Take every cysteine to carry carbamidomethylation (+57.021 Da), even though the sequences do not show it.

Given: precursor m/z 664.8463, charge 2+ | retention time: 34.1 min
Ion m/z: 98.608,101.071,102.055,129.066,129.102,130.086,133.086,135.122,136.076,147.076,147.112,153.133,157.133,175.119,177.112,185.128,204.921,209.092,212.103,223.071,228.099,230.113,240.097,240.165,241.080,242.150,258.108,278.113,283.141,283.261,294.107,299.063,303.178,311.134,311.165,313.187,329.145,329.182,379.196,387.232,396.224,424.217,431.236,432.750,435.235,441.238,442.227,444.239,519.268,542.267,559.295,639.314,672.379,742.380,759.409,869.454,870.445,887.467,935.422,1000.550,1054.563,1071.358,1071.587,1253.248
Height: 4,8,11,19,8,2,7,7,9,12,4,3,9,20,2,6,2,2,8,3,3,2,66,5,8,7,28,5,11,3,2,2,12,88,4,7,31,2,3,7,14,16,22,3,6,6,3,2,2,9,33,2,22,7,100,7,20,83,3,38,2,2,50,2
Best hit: EQALQSLQQQR, 0.99
Elemental formula: C54H93N19O20
Precursor mass error: -4.8 ppm
Cleavages seen: 9 of 10
Source protein: Early endosome antigen 1 (Eea1, Q8BL66)
Position in protein: 747-757
Stretches of unproven order: E1-Q2
Peak labels:
mz,ion
759.41,y6
311.13,b3-H2O
887.47,y7
240.10,b2-H2O
1071.59,y9
1000.55,y8
559.30,y4
329.15,b3
258.11,b2
672.38,y5
431.24,y3
175.12,y1
870.45,y7-NH3
424.22,b4-H2O
303.18,y2
102.06,a1
542.27,y4-NH3
157.13,int(AL-CO)
241.08,b2-NH3
101.07,Imm-Q
742.38,y6-NH3
313.19,int(QAL)
242.15,int(LQ)
869.45,y7-H2O
185.13,int(AL)
435.24,y7-H2O 2+
442.23,b4
230.11,a2
639.31,b6-H2O
1054.56,y9-NH3
444.24,y7 2+
329.18,int(LQS)

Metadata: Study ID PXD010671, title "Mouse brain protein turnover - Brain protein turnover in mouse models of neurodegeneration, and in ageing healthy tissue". The sample was taken from Mus musculus. Digestion: trypsin. MS2 spectra: HCD, acquired on Q Exactive.